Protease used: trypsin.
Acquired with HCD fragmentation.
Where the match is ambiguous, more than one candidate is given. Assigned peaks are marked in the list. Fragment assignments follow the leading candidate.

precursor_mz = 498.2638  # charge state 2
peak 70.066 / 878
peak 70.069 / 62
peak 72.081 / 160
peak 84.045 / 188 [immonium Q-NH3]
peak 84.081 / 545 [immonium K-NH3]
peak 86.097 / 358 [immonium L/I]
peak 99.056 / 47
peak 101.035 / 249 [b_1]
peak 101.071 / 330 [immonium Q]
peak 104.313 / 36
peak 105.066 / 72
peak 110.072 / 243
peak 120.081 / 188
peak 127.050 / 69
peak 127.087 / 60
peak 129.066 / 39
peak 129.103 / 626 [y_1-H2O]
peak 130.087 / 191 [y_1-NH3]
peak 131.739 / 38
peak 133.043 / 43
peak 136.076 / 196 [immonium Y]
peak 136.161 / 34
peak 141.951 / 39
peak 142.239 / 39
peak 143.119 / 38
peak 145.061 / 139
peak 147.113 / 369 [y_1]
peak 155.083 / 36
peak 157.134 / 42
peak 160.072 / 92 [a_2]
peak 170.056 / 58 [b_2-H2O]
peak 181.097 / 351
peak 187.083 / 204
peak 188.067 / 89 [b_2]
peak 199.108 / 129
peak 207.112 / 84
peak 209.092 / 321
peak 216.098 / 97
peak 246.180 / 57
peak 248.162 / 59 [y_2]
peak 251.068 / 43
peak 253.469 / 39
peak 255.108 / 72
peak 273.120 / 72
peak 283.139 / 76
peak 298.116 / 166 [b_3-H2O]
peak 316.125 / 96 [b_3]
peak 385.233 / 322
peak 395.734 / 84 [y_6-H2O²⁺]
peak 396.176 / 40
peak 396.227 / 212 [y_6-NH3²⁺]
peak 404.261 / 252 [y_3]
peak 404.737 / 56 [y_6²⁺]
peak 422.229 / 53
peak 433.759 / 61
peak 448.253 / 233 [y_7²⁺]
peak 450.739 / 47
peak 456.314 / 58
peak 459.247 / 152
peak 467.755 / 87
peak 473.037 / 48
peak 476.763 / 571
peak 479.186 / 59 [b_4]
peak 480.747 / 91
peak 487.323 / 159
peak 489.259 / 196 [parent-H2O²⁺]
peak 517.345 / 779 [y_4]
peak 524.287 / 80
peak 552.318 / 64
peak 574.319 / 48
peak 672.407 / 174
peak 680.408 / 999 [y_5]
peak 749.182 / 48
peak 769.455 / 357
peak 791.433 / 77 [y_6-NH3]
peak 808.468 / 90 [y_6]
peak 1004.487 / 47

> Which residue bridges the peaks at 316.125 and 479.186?
The gap equals 163.061 and corresponds to tyrosine (Y), which has a residue mass of 163.063.

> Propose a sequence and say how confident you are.
- [Carbamyl]-GSQYLRTK (probable)

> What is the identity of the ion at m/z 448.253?
You are looking at y_7²⁺ at m/z 448.253, which corresponds to the last 7 residues (SQYLRTK), charge 2+.

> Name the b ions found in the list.
b1, b2, b3 and b4.

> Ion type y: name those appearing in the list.
y1, y2, y3, y4, y5, y6 and y7.

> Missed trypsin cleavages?
The chain stayed uncut after R6, which makes 1.